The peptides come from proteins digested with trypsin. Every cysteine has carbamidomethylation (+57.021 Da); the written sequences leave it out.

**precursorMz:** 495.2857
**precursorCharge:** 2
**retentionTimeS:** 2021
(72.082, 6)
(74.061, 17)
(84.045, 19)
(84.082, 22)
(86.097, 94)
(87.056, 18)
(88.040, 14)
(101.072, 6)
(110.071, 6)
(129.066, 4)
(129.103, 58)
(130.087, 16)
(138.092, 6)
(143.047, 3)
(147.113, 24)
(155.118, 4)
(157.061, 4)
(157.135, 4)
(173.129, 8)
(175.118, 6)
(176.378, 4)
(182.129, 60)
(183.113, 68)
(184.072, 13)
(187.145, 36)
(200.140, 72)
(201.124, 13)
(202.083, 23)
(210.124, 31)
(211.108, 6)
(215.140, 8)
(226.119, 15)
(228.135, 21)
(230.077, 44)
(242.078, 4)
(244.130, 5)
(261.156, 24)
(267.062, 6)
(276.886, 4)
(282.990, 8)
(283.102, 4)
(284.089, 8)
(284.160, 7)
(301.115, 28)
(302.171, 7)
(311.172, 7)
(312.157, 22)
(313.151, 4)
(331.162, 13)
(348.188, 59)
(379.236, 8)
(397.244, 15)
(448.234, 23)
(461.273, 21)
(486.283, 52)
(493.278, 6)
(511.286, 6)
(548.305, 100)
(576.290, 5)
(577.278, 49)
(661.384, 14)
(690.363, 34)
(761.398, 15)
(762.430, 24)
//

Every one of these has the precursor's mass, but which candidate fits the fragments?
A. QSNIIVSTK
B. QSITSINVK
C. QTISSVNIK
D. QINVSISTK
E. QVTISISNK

QVTISISNK, option E.

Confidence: 0.99
Marked peaks: 548.305 is y5; 86.097 is immonium L/I; 200.140 is a2; 183.113 is VT-H2O internal; 348.188 is y3; 129.103 is y1-H2O; 486.283 is precursor-H2O++; 187.145 is TI-CO internal; 210.124 is b2-H2O; 147.113 is y1; 261.156 is y2; 762.430 is y7; 202.083 is SN internal; 84.082 is immonium K-NH3; 312.157 is b3-NH3; 228.135 is b2; 461.273 is y4; 84.045 is immonium Q-NH3; 87.056 is immonium N; 74.061 is immonium T; 130.087 is y1-NH3; 661.384 is y6; 201.124 is VT internal; 184.072 is SN-H2O internal; 331.162 is y3-NH3; 173.129 is VT-CO internal; 215.140 is TI internal; 311.172 is b3-H2O; 284.160 is TIS-H2O internal; 302.171 is TIS internal; 101.072 is a1; 72.082 is immonium V; 211.108 is b2-NH3; 511.286 is b5-H2O; 244.130 is y2-NH3